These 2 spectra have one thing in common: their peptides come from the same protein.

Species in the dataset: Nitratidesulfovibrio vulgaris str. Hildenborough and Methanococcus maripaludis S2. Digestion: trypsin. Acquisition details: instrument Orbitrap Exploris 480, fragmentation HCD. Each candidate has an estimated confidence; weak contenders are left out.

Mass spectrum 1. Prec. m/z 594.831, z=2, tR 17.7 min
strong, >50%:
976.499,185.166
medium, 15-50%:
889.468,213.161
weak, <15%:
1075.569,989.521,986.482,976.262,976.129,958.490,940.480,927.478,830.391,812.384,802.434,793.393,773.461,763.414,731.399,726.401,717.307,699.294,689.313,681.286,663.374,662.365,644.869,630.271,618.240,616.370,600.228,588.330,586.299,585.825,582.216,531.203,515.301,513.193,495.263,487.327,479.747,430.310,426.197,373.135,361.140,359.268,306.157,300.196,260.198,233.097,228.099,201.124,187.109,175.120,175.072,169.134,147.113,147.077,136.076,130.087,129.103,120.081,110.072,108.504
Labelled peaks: 147.113 [y1 +K], 260.198 [y2 +L], 359.268 [y3 +V], 487.327 [y5 +GA], 616.370 [y6 +E], 731.399 [y7 +D], 802.434 [y8 +A], 889.468 [y9 +S], 976.499 [y10 +S], 1075.569 [y11 +V], 213.161 [b2 +LV], 300.196 [b3 +S], 830.391 [b9], 129.103 [y1-H2O], 130.087 [y1-NH3], 958.490 [y10-H2O], 479.747 [y10-H2O++], 812.384 [b9-H2O], 185.166 [a2], 585.825 [precursor-H2O++], 147.077 [int SS-CO], 175.072 [int SS], 187.109 [int VS], 361.140 [int SSAD], 373.135 [int ADEG]
Ranked matches:
  LVSSADEGAVLK	near certain

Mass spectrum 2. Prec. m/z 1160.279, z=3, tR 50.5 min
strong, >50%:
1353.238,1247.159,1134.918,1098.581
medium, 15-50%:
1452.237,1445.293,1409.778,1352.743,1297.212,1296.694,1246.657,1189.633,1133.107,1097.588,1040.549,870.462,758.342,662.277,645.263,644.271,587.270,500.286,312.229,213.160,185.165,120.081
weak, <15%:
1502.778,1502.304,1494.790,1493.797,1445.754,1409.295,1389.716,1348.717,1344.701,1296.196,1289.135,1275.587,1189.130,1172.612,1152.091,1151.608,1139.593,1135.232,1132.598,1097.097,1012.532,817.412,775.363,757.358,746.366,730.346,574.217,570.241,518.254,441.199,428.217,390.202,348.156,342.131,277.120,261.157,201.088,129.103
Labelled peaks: 261.157 [y2 +NK], 390.202 [y3 +E], 746.366 [y6 +NEI], 817.412 [y7 +A], 1098.581 [y10 +PAI], 1348.717 [y12 +HI], 1040.549 [y20++], 1097.097 [y21++ +L], 1132.598 [y22++ +A], 1189.130 [y23++ +L], 1246.657 [y24++ +D], 1296.196 [y25++ +V], 1352.743 [y26++ +L], 1409.295 [y27++ +I], 201.088 [b2 +EA], 348.156 [b3 +F], 662.277 [b6 +ENA], 775.363 [b7 +I], 129.103 [y1-H2O], 574.217 [b5-NH3], 644.271 [b6-H2O], 645.263 [b6-NH3], 757.358 [b7-H2O], 758.342 [b7-NH3], 428.217 [int ENAI], 120.081 [imm F], 1133.107 [y22++ isotope], 1189.633 [y23++ isotope], 1296.694 [y25++ isotope], 1353.238 [y26++ isotope]
Ranked matches:
  EAFENAILVDLALGGSTNTTLHIPAIANEIENK	near certain

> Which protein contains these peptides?
Dihydroxy-acid dehydratase (ilvD, Q6M0F3, Methanococcus maripaludis).

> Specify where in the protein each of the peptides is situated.
EAFENAILVDLALGGSTNTTLHIPAIANEIENK (252-284), LVSSADEGAVLK (539-550).

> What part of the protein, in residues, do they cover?
45 of 550 residues (8%).